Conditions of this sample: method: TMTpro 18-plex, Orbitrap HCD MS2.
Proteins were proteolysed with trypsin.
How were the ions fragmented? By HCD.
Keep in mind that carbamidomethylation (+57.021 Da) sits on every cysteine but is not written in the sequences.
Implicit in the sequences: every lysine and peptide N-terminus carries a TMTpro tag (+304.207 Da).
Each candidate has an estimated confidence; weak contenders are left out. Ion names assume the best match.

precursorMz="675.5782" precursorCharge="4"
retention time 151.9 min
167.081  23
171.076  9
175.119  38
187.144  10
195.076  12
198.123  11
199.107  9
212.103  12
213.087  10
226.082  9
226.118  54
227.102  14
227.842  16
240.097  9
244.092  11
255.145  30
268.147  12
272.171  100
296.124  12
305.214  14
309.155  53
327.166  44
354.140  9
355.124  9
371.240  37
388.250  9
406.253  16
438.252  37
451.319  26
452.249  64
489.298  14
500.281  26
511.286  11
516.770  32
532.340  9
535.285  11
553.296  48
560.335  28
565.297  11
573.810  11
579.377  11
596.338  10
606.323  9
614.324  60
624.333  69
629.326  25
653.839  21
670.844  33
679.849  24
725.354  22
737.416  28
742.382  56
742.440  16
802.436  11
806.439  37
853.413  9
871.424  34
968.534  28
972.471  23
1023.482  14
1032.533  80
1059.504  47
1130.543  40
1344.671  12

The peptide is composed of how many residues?
Length: 21 residues.

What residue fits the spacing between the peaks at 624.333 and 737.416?
The residue mass of leucine or isoleucine (L/I) is 113.084, which matches the gap of 113.083.

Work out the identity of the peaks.
175.119 (y1); 198.123 (internal-PQ-CO); 199.107 (internal-PE-CO); 226.082 (internal-NE-H2O); 226.118 (internal-PQ); 227.102 (internal-PE); 244.092 (internal-NE); 255.145 (y2-NH3); 272.171 (y2); 305.214 (cleaved tag); 309.155 (internal-PQT-H2O); 327.166 (internal-PQT); 371.240 (y3); 452.249 (b1); 489.298 (b2-CH4SO); 500.281 (y4); 511.286 (internal-PQTLA); 535.285 (b2-H2O); 553.296 (b2); 560.335 (b3-CH4SO); 596.338 (a3); 606.323 (b3-H2O); 614.324 (y5); 624.333 (b3); 725.354 (y6-NH3); 737.416 (b4); 742.382 (y6); 806.439 (b5-H3PO4); 853.413 (y7-H2O); 871.424 (y7); 972.471 (y8); 1032.533 (b7-H3PO4); 1059.504 (y9); 1130.543 (y10); 1344.671 (y12)

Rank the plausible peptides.
1. M(+15.99)TAIS(+79.97)PEPQTLASTEQNEVPR (prob. 99%)